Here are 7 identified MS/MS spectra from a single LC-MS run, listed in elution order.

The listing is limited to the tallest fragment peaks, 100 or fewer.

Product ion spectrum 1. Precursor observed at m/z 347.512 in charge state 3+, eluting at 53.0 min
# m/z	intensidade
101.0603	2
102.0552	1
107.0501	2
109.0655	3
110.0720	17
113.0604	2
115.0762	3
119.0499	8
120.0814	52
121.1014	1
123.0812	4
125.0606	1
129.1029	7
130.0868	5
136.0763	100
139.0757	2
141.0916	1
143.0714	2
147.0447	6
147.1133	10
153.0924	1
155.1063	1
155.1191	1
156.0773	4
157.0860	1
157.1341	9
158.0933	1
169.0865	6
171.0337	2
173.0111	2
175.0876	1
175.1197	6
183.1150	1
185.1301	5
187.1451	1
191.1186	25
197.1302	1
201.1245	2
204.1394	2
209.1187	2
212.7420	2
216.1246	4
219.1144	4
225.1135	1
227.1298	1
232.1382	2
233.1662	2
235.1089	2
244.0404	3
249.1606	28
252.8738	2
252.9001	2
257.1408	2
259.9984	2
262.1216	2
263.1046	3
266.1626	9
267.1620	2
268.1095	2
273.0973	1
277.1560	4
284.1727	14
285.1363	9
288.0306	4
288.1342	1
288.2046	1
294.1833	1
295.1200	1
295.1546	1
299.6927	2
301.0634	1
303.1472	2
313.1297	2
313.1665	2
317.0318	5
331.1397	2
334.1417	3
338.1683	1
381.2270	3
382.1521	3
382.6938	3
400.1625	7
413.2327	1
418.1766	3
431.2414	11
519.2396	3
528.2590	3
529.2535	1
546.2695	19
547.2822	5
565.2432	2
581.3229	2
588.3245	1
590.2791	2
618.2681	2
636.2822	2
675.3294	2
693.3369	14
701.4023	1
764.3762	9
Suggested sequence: YIAFDFHK (secure)
Molecular formula: C52H69N11O12; Monoisotopic mass: 1039.5127 Da; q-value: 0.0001; Residues the ladder does not order: Y1-I2
Fragment ions:
y1+ +K 147.1133
y2+ +H 284.1727
y3+ +F 431.2414
y3++ 216.1246
y4+ +D 546.2695
y5+ +F 693.3369
y6+ +A 764.3762
y6++ 382.6938
b2+ +YI 277.1560
y1-H2O+ 129.1029
y1-NH3+ 130.0868
y2-H2O+ 266.1626
y3-H2O+ 413.2327
y4-H2O+ 528.2590
y5-H2O+ 675.3294
y5-H2O++ 338.1683
a2+ 249.1606
internal-IA-CO 157.1341
internal-IA 185.1301
internal-AF-CO 191.1186
internal-AF 219.1144
internal-FD-CO 235.1089
internal-FH-CO 257.1408
internal-FD 263.1046
internal-FH 285.1363
internal-AFD 334.1417
internal-DFH 400.1625
imm H 110.0720
imm F 120.0814
imm Y 136.0763

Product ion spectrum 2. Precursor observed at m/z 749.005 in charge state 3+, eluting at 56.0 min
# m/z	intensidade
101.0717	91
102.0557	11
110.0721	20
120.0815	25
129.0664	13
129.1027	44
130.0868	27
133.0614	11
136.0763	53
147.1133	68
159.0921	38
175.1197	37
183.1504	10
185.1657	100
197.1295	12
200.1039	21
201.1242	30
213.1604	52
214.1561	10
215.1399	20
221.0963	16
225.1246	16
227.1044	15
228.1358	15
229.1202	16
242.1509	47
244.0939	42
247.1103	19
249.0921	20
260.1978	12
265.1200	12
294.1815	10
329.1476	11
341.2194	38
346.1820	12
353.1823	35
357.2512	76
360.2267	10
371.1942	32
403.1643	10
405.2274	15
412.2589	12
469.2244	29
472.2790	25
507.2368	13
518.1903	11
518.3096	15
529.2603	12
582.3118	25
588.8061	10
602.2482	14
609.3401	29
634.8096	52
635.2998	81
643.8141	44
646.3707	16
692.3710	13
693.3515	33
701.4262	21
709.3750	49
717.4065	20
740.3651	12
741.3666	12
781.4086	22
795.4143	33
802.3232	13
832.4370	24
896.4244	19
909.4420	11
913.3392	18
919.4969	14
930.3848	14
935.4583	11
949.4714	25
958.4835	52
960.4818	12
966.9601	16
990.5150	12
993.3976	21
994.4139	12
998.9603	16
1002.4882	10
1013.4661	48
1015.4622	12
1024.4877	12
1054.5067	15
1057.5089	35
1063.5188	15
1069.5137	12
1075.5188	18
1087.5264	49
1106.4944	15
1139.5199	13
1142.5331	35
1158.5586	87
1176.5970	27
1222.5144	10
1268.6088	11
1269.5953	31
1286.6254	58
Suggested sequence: M(ox)TDTERDQIDQDAQIFM(ox)R (probable)
Molecular formula: C90H145N27O36S2; Monoisotopic mass: 2243.9787 Da; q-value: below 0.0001; Residues the ladder does not order: M1-T2, D3-Q8, A13-Q14, F16-M17
Fragment ions:
y1+ +R 175.1197
y3+ +FM(ox) 469.2244
y4+ +I 582.3118
y6+ +AQ 781.4086
y7+ +D 896.4244
y8+ +Q 1024.4877
y9+ +D 1139.5199
y16++ 998.9603
b2+ +M(ox)T 249.0921
b8+ 993.3976
b9+ +I 1106.4944
y3-CH4SO+ 405.2274
y4-CH4SO+ 518.3096
y5-CH4SO+ 646.3707
y5-NH3+ 693.3515
y6-CH4SO+ 717.4065
y7-CH4SO+ 832.4370
y9-CH4SO+ 1075.5188
y16-CH4SO++ 966.9601
b10-H2O++ 602.2482
a2+ 221.0963
imm Q 101.0717
imm E 102.0557
imm F 120.0815
Probable second peptide in the scan: LVQAEYWHDPIK [z=2] - y1+ 147.1133, b2+ 213.1604, y2+ 260.1978, b3+ 341.2194, y3+ 357.2512, b4+ 412.2589, y4+ 472.2790, y5+ 609.3401, y6+ 795.4143, y7+ 958.4835, y8+ 1087.5264, b9+ 1142.5331, y9+ 1158.5586, y10+ 1286.6254

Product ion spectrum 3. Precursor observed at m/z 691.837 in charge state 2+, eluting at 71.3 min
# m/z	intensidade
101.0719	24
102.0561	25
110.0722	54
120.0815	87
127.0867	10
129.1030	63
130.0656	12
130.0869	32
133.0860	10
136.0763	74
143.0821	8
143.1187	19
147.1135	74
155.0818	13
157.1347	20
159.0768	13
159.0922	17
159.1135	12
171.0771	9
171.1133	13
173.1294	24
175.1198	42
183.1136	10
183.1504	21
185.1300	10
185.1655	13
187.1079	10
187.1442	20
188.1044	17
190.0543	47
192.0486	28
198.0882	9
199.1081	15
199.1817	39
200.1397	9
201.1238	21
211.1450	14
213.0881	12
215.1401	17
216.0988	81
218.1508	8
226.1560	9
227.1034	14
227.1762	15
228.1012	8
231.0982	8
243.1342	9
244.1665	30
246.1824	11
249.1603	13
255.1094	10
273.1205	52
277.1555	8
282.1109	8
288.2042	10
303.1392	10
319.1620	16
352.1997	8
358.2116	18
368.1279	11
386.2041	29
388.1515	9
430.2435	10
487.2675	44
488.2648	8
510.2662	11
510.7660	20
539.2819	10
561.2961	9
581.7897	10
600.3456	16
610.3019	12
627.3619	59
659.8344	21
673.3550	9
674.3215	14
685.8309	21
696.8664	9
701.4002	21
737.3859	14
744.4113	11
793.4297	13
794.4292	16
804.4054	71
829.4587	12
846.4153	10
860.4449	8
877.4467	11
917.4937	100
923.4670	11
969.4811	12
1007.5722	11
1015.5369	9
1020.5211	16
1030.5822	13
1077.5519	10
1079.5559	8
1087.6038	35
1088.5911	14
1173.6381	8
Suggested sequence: YGM(ox)WHFLLGDK (secure)
Molecular formula: C66H91N15O16S; Monoisotopic mass: 1381.6489 Da; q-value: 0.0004; Residues the ladder does not order: H5-L8, G9-D10
Fragment ions:
y1+ +K 147.1135
y3+ +GD 319.1620
y7+ 829.4587
y8+ +W 1015.5369
y9++ +M(ox) 581.7897
y10++ +G 610.3019
b3+ +YGM(ox) 368.1279
y1-H2O+ 129.1030
y1-NH3+ 130.0869
parent-CH4SO++ 659.8344
imm H 110.0722
imm F 120.0815
imm Y 136.0763
imm W 159.0922

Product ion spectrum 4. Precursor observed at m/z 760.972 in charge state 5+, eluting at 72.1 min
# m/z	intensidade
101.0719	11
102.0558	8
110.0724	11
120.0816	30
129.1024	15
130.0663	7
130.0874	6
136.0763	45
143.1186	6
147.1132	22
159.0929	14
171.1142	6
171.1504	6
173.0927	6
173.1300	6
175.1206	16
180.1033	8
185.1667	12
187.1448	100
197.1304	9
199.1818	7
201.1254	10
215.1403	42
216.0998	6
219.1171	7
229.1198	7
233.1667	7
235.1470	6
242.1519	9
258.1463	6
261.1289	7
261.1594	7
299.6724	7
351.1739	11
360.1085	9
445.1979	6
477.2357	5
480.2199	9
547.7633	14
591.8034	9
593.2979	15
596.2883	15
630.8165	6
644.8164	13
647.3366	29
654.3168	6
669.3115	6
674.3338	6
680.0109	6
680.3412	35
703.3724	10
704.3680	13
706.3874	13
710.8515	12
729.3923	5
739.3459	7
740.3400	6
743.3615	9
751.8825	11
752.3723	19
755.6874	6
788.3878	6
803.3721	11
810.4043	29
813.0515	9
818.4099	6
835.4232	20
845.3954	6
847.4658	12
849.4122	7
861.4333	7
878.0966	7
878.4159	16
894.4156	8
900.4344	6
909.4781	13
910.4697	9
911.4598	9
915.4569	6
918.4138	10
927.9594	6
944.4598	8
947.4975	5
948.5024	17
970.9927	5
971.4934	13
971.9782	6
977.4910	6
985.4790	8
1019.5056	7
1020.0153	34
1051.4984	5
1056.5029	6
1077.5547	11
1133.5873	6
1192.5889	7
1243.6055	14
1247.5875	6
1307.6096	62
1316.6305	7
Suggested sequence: YGPQYGHPPPPPPPPEYGPHADSPVLM(ox)VYGLDQSK (probable)
Molecular formula: C176H250N42O51S; Monoisotopic mass: 3799.7981 Da; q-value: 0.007; Residues the ladder does not order: Y1-P10, P13-V25, G30-L31, D32-S34
Fragment ions:
y1+ +K 147.1132
y4+ +DQS 477.2357
y6+ +GL 647.3366
y7+ +Y 810.4043
y8+ +V 909.4781
y9+ +M(ox) 1056.5029
b10++ 547.7633
b11++ +P 596.2883
b12++ +P 644.8164
b25++ 1316.6305
b25+++ 878.0966
y1-H2O+ 129.1024
y1-NH3+ 130.0874
y3-NH3++ 173.0927
y17-H2O++ 927.9594
b25-H2O++ 1307.6096
imm Q 101.0719
imm E 102.0558
imm H 110.0724
imm Y 136.0763

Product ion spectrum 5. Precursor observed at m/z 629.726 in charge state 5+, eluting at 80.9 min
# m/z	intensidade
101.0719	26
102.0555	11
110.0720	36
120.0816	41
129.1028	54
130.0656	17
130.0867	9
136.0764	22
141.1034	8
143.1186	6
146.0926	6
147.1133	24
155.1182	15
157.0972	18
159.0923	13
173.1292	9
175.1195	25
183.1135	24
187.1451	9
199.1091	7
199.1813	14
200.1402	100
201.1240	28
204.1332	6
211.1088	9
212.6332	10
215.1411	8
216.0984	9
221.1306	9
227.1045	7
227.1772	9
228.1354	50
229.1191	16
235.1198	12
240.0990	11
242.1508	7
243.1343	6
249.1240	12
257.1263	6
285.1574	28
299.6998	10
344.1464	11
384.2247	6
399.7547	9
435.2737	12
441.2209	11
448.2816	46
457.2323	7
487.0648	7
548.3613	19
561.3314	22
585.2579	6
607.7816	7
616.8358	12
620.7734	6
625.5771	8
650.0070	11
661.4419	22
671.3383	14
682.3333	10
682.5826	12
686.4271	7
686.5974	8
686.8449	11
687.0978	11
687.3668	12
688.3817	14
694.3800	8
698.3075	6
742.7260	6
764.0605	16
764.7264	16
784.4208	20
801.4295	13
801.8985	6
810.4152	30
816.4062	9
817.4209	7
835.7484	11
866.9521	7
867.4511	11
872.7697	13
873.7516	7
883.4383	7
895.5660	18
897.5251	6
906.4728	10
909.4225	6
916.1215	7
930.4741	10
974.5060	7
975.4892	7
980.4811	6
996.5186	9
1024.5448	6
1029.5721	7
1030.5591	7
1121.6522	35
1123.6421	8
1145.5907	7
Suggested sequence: NLGVQQSQGWVHYM(ox)IHEPEPHILLFR (secure)
Molecular formula: C144H214N40O38S; Monoisotopic mass: 3143.5763 Da; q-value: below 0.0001; Residues the ladder does not order: N1-L2, Q5-Q8, G9-V11, H12-I15, H16-E17, P18-E19, L24-F25
Fragment ions:
y1+ +R 175.1195
y3+ +LF 435.2737
y4+ +L 548.3613
y5+ +I 661.4419
y6++ +H 399.7547
y7+ +P 895.5660
y7++ 448.2816
y9+ +PE 1121.6522
y9++ 561.3314
y11++ +HE 694.3800
y15++ 974.5060
y15+++ 650.0070
y18++ +GWV 1145.5907
y18+++ 764.0605
b2+ +NL 228.1354
b3+ +G 285.1574
b4+ +V 384.2247
b2-NH3+ 211.1088
a2+ 200.1402
internal-GV-CO 129.1028
internal-GV 157.0972
internal-EP-CO 199.1091
internal-IL-CO 199.1813
internal-QS 216.0984
internal-EP 227.1045
internal-IL 227.1772
internal-PH 235.1198
internal-QQ 257.1263
imm Q 101.0719
imm E 102.0555
imm H 110.0720
imm F 120.0816
imm Y 136.0764
imm W 159.0923

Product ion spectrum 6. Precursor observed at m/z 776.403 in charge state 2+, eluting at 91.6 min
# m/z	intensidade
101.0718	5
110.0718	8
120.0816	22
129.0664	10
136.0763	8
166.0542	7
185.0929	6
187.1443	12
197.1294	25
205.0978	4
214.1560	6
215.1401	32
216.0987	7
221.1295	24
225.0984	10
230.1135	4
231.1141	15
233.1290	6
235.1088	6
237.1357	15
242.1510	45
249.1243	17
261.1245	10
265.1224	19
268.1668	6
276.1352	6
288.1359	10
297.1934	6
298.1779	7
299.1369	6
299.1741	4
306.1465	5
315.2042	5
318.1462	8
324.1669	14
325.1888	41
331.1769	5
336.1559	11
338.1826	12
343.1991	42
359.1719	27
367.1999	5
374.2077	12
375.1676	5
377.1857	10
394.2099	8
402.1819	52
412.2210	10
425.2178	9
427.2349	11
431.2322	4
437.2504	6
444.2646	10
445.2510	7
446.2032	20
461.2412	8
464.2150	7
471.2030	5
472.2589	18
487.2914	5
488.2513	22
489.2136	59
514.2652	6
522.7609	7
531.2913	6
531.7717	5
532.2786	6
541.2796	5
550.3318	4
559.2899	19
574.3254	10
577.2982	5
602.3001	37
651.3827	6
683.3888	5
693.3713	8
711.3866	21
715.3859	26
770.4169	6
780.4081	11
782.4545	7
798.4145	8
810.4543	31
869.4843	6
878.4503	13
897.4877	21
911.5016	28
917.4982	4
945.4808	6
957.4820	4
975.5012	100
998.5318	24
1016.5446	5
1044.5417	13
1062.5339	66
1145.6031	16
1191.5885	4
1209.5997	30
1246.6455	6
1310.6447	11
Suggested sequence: LQTNRDGAASLSYR (probable)
Molecular formula: C64H106N22O23; Monoisotopic mass: 1550.7801 Da; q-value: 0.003; Residues the ladder does not order: L1-Q2, N4-L11, Y13-R14
Fragment ions:
y2+ +YR 338.1826
y3+ +S 425.2178
y11+ 1209.5997
y12+ +T 1310.6447
b2+ +LQ 242.1510
b3+ +T 343.1991
y11-H2O+ 1191.5885
b3-H2O+ 325.1888
a2+ 214.1560
a3+ 315.2042
imm Q 101.0718
imm Y 136.0763

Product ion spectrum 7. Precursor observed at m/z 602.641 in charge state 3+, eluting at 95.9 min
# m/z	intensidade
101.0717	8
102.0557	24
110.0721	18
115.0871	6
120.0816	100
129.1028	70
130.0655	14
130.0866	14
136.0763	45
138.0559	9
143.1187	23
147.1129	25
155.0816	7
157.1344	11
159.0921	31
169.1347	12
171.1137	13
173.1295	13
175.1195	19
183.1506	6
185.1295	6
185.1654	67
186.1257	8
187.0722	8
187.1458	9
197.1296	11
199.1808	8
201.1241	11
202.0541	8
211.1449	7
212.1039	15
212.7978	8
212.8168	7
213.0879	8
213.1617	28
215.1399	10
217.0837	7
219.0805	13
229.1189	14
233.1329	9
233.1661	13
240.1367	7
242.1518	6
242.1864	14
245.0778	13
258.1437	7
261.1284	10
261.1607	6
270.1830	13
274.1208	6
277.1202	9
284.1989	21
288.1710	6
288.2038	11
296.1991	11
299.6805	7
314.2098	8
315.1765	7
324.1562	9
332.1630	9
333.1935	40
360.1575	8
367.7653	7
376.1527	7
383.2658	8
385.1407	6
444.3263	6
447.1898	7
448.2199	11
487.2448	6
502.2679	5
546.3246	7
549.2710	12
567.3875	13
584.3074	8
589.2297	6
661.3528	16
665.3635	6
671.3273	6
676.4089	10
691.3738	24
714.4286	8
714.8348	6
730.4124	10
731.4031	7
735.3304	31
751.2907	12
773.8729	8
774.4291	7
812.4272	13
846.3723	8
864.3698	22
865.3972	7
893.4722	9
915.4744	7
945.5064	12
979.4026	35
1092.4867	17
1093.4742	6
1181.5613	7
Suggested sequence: VLGILAM(ox)IDEGETDWK (secure)
Molecular formula: C80H128N18O27S; Monoisotopic mass: 1804.8917 Da; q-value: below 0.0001; Residues the ladder does not order: V1-L2, L5-A6, G11-E12
Fragment ions:
y1+ +K 147.1129
y2+ +W 333.1935
y3+ +D 448.2199
y4+ +T 549.2710
y6+ +GE 735.3304
y7+ +E 864.3698
y8+ +D 979.4026
y9+ +I 1092.4867
b2+ +VL 213.1617
b3+ +G 270.1830
b4+ +I 383.2658
b6+ +LA 567.3875
b7+ +M(ox) 714.4286
y1-H2O+ 129.1028
y1-NH3+ 130.0866
y7-H2O+ 846.3723
a2+ 185.1654
a3+ 242.1864
internal-LGI 284.1989
internal-LAM(ox) 332.1630
internal-M(ox)ID 376.1527
internal-AM(ox)ID 447.1898
imm E 102.0557
imm W 159.0921
Probable second peptide in the scan: LTVLPPELGNLDLTGQK [z=3] - b2+ 215.1399, b3+ 314.2098, y5+ 546.3246, y6+ 661.3528, y9+ 945.5064

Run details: The origin of the sample is Homo sapiens. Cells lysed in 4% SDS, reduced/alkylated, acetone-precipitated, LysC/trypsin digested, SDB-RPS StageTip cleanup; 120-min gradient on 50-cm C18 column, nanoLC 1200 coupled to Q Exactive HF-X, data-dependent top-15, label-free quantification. Recorded for this sample: strain: U-2 OS; material: cells. Protein cleavage by trypsin. Tandem mass spectra were obtained by HCD.